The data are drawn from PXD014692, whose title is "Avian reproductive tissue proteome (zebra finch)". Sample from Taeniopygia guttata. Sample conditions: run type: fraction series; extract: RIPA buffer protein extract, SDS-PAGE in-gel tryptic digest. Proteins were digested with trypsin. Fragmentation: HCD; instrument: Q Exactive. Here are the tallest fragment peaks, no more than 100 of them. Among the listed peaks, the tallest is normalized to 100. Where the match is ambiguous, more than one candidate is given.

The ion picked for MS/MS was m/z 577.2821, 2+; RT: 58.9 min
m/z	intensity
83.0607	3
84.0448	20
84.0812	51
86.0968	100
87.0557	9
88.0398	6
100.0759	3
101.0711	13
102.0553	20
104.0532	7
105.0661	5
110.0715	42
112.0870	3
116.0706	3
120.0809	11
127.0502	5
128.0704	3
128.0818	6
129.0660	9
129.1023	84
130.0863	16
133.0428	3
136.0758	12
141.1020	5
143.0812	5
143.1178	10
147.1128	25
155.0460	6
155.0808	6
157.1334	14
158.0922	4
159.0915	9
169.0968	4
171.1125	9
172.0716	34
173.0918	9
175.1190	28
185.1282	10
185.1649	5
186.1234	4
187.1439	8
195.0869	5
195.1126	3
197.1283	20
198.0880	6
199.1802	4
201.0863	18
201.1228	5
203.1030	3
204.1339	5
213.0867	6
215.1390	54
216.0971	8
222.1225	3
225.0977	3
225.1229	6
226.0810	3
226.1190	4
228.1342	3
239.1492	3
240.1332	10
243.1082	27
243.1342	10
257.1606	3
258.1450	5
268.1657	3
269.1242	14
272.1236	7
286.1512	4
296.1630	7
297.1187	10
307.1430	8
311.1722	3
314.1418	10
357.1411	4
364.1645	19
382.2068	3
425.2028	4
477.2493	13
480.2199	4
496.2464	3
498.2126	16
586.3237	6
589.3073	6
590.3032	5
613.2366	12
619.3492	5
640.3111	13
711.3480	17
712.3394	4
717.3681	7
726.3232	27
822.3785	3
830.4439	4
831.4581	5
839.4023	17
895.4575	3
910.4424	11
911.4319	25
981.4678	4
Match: EIAEAYLGC(cam)K (99%)
Modified residues: carbamidomethylation on C9 | Chemical formula: C50H80N12O17S | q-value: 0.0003 | Stretches of unproven order: E1-I2, A3-E4
Fragment annotation: immonium L/I = 86.0968, y1-18 = 129.1023, a2 = 215.1390, immonium K-17 = 84.0812, y1 = 147.1128, y8 = 911.4319, immonium E-18 = 84.0448, a1 = 102.0553, y3 = 364.1645, y6 = 711.3480, y1-17 = 130.0863, y5 = 640.3111, y4 = 477.2493, immonium Y = 136.0758, b2 = 243.1342, y2 = 307.1430, b3-18 = 296.1630, int(AEA) = 272.1236, b2-18 = 225.1229, b4-18 = 425.2028, immonium C(cam) = 133.0428, y7-18 = 822.3785